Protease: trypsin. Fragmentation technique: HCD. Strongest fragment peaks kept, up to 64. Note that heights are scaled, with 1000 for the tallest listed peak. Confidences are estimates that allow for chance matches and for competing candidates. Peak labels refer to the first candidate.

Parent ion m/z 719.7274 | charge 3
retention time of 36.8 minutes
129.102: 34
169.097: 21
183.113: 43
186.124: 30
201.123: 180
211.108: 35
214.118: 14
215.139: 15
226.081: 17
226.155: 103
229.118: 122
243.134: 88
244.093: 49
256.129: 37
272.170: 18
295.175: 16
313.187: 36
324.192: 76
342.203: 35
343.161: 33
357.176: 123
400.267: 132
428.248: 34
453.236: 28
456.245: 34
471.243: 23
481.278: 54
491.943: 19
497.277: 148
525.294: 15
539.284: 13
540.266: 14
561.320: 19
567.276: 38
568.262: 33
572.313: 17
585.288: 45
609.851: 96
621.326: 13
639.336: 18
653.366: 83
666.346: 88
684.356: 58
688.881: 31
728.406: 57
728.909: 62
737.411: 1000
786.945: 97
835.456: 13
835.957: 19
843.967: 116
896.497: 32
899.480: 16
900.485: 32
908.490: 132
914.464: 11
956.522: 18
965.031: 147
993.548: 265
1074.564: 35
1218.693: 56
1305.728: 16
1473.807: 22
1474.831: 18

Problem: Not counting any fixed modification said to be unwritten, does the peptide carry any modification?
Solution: No, none to report.

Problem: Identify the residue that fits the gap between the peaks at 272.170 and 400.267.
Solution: Difference 128.097, in line with lysine (K) (residue mass 128.095).

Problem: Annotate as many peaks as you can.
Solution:
169.097 → int PA
186.124 → int NV-CO
201.123 → a2
211.108 → b2-H2O
214.118 → int NV
215.139 → int LE-CO
226.081 → int EN-H2O
226.155 → int PK
229.118 → b2
243.134 → int LE
244.093 → int EN
256.129 → int PAS
272.170 → y2
295.175 → int SPK-H2O
313.187 → int SPK
324.192 → b3-H2O
342.203 → b3
343.161 → int ENV
357.176 → int LEN
400.267 → y3
453.236 → b4-H2O
456.245 → int VLEN
471.243 → b4
481.278 → int PASPK
497.277 → y9++
561.320 → y10++
567.276 → b5-H2O
568.262 → b5-NH3
572.313 → y5
585.288 → b5
609.851 → y11++
653.366 → y12++
666.346 → b6-H2O
684.356 → b6
688.881 → y13++
728.406 → y14-H2O++
728.909 → y14-H2O++ iso1
737.411 → y14++
786.945 → y15++
835.456 → y16-NH3++
835.957 → y16-NH3++ iso1
843.967 → y16++
896.497 → y8
899.480 → y17-H2O++
908.490 → y17++
956.522 → y18-NH3++
965.031 → y18++
993.548 → y9
1218.693 → y11
1305.728 → y12
1473.807 → y14

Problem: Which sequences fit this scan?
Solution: EVLENVPASPKPPNLGDKPR
Certainty: firm

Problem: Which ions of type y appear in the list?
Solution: y2, y3, y5, y8, y9, y10, y11, y12, y13, y14, y15, y16, y17 and y18.

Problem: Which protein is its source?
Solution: Sialidase-4 (NEU4, Q8WWR8), residues 459 to 478.

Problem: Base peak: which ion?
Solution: Ion: y14++. m/z: 737.411. Corresponds to the last 14 residues (PASPKPPNLGDKPR), charge 2+.